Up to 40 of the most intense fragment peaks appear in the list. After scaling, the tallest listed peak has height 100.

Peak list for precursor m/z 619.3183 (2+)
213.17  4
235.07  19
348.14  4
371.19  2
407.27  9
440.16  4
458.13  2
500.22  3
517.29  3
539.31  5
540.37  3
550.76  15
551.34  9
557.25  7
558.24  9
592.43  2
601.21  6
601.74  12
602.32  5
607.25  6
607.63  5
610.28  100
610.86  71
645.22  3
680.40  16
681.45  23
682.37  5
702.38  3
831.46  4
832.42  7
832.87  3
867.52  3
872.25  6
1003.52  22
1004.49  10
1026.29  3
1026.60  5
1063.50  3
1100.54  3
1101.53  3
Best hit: HPMLIELNDR
Confidence in the match: 99%
Elemental formula: C53H88N16O16S
Monoisotopic mass: 1236.6285 Da
Explained intensity: 43%
Bonds covered: 5 of 9
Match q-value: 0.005
Taxon: Prymnesium parvum
Peaks accounted for:
b2: 235.07
b3-H2O: 348.14
y4-NH3: 500.22
y4: 517.29
y9(2+): 550.76
b5: 592.43
precursor-H2O(2+): 610.28
y8: 1003.52
y8+i: 1004.49
b9: 1063.50
y9: 1100.54

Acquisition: The sample was obtained from Prymnesium parvum. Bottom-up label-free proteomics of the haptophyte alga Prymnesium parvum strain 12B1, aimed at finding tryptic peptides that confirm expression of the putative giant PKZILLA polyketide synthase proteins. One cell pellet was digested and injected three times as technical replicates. Recorded for this sample: strain: 12B1; material: lyophilized cell pellet; extract: tryptic peptides (urea/SDS lysate). The protease used was trypsin. Instrument: Orbitrap Fusion; fragmentation: CID. Expect fragment mass errors of up to 0.5 m/z.